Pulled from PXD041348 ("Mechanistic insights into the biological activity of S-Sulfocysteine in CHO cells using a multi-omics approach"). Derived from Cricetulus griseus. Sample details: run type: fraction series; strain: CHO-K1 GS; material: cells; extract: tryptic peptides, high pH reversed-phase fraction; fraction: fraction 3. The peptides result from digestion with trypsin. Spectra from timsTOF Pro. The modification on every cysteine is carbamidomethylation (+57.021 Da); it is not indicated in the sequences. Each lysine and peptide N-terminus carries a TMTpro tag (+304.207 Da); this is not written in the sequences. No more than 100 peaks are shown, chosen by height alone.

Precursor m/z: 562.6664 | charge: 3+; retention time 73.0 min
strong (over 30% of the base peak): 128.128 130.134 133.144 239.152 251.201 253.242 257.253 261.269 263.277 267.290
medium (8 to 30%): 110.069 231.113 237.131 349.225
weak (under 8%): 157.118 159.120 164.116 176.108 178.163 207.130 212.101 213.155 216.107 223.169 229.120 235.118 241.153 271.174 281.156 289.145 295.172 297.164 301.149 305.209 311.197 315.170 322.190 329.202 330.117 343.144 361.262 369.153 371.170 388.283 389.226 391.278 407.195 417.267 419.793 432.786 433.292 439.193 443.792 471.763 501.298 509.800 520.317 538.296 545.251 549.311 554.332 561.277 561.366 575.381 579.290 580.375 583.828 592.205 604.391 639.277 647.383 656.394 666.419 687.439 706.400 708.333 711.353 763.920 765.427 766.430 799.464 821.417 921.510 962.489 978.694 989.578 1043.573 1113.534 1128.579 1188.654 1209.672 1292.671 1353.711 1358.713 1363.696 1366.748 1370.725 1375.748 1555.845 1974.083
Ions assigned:
- y2, 322.190
- y4, 579.290
- y5, 708.333
- y6, 821.417
- b2^2+, 433.292
- y4-H2O, 561.277
- reporter, 128.128
- reporter, 130.134
- reporter, 133.144
Candidates:
* QKIEQEFR - 0.90
Precursor mass error: +1.0 ppm | Share of listed intensity explained: 24% | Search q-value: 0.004 | Source protein: Integrator complex subunit 11 (Ints11, G3I420) | Protein's organism: Cricetulus griseus | Order taken from the database: Q1-K2, Q5-E6, F7-R8